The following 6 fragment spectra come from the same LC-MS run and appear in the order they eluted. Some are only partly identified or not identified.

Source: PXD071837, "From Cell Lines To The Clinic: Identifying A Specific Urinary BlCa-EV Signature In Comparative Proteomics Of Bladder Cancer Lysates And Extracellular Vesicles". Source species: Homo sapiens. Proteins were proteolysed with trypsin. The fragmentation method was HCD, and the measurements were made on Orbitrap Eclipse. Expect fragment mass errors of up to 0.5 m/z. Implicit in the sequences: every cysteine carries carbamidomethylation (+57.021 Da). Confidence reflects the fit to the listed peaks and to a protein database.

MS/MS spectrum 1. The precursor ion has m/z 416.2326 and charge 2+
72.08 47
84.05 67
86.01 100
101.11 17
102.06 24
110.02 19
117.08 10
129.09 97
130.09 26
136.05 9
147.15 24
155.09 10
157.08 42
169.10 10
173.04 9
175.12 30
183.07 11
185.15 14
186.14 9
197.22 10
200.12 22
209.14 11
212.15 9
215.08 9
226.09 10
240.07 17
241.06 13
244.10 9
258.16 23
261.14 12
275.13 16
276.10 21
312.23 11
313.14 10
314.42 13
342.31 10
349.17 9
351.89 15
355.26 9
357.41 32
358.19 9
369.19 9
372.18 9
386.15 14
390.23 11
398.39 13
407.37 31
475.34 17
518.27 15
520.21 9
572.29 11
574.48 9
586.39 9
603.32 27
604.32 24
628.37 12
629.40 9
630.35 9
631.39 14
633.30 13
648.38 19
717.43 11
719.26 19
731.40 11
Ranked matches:
1) AGELADKK [80%]
Measured neutral mass: 830.451 Da
Matched peaks: 147.15 (y1) | 275.13 (y2) | 390.23 (y3) | 574.48 (y5) | 129.09 (b2) | 258.16 (b3) | 240.07 (b3-H2O) | 101.11 (a2) | 407.37 (precursor-H2O^2+) | 86.01 (Imm-L/I)

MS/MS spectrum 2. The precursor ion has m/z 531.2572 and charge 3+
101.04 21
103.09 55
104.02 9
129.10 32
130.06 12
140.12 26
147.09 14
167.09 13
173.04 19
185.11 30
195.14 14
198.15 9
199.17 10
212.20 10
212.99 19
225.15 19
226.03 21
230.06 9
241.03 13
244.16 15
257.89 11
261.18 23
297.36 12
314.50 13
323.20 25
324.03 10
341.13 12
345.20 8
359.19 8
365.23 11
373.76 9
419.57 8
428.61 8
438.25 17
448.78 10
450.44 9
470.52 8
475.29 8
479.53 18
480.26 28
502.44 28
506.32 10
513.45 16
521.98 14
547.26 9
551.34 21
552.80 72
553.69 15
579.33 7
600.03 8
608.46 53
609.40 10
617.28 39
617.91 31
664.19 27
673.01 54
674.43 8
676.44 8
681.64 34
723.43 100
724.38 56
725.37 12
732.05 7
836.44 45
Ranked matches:
1) ETQETQERDTLNK [99%]
Bond coverage: 10 of 12
Measured neutral mass: 1590.750 Da
Matched peaks: 147.09 (y1) | 261.18 (y2) | 475.29 (y4) | 373.76 (y6^2+) | 438.25 (y7^2+) | 502.44 (y8^2+) | 552.80 (y9^2+) | 617.28 (y10^2+) | 681.64 (y11^2+) | 732.05 (y12^2+) | 723.43 (b12^2+) | 129.10 (y1-H2O) | 212.99 (b2-H2O) | 341.13 (b3-H2O) | 359.19 (b3 or b6^2+)

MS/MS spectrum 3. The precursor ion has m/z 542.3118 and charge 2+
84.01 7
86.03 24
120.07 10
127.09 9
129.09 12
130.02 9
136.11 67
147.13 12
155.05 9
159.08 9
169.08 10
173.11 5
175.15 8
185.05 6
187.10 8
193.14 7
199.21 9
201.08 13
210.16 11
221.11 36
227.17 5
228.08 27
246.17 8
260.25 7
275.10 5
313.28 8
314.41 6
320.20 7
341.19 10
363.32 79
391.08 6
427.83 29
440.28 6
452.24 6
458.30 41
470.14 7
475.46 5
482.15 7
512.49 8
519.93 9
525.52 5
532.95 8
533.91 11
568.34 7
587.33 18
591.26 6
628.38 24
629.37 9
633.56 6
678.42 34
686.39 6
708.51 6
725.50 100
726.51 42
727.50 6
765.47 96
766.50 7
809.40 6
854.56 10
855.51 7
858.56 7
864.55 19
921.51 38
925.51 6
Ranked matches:
1) ASSLPPIVGSR [99%]
Bond coverage: 6 of 10
Measured neutral mass: 1082.609 Da
Matched peaks: 175.15 (y1) | 628.38 (y6) | 725.50 (y7) | 363.32 (y7^2+) | 925.51 (y9) | 159.08 (b2) | 246.17 (b3) | 765.47 (b8) | 708.51 (y7-NH3) | 228.08 (b3-H2O) | 341.19 (b4-H2O) | 86.03 (Imm-L/I) | 629.37 (y6 M+1) | 726.51 (y7 M+1) | 766.50 (b8 M+1)

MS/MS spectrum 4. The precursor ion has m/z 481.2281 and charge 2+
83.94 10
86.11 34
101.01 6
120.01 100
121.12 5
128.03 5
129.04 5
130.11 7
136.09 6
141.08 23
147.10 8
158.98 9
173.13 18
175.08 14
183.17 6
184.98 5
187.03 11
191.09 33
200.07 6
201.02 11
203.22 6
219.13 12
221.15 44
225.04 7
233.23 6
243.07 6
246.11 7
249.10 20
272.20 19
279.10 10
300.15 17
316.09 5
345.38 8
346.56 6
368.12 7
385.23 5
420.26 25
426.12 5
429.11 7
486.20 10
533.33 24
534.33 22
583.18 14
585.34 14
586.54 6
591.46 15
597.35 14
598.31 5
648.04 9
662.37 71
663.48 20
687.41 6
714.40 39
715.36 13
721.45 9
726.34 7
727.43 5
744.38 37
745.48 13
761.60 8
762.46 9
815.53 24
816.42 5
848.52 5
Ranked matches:
1) LEGEDGDVK [98%]
Bond coverage: 6 of 8
Measured neutral mass: 960.442 Da
Matched peaks: 147.10 (y1) | 246.11 (y2) | 533.33 (y5) | 662.37 (y6) | 848.52 (y8) | 243.07 (b2) | 300.15 (b3) | 429.11 (b4) | 815.53 (b8) | 130.11 (y1-NH3) | 225.04 (b2-H2O) | 583.18 (b6-H2O) | 272.20 (a3) | 663.48 (y6 M+1) | 816.42 (b8 M+1)

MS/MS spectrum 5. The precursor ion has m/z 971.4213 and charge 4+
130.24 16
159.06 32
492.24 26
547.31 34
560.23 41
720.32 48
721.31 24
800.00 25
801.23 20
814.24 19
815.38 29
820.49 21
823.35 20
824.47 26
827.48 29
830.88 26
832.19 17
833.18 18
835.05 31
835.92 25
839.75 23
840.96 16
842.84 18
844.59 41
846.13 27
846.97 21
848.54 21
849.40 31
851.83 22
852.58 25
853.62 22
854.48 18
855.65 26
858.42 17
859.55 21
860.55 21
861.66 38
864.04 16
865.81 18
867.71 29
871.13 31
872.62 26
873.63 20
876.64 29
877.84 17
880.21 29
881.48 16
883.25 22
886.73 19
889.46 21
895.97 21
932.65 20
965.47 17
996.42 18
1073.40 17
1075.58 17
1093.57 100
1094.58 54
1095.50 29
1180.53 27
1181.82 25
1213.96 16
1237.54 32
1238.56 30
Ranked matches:
1) EPVTTPCGHNFCGSCLNETWAVQGSPYLCPQCR [90%]
Bond coverage: 6 of 32
Measured neutral mass: 3881.656 Da
Matched peaks: 560.23 (y4) | 720.32 (y5) | 996.42 (y7) | 1180.53 (y9) | 1237.54 (y10) | 861.66 (y14^2+) | 815.38 (y6-H2O) | 824.47 (b8-H2O) | 547.31 (b10^2+ or y8^2+) | 1093.57 (y8 or b10) | 159.06 (Imm-W) | 721.31 (y5 M+1) | 1238.56 (y10 M+1)

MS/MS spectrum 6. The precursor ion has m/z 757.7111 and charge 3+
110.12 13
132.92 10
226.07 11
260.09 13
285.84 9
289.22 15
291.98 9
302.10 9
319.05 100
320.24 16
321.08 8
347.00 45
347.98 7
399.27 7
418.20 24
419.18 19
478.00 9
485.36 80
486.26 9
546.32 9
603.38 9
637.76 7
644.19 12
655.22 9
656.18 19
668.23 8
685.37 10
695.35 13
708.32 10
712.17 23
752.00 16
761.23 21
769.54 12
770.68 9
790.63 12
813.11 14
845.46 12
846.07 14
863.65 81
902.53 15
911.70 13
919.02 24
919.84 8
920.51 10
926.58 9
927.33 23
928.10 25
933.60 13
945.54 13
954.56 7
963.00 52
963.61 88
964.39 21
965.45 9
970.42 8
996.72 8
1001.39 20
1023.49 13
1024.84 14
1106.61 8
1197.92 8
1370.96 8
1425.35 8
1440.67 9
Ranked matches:
1) CWAQGMDGWRPLQSIPQLK [99%]
Bond coverage: 10 of 18
Measured neutral mass: 2270.111 Da
Matched peaks: 260.09 (y2) | 485.36 (y4) | 685.37 (y6) | 926.58 (y8) | 1023.49 (y9) | 712.17 (y12^2+) | 769.54 (y13^2+) | 863.65 (y15^2+) | 927.33 (y16^2+) | 963.00 (y17^2+) | 347.00 (b2) | 418.20 (b3) | 668.23 (y6-NH3) | 933.60 (b16-H2O^2+) | 132.92 (a1) | 319.05 (a2) | 752.00 (precursor-H2O^3+) | 486.26 (y4 M+1)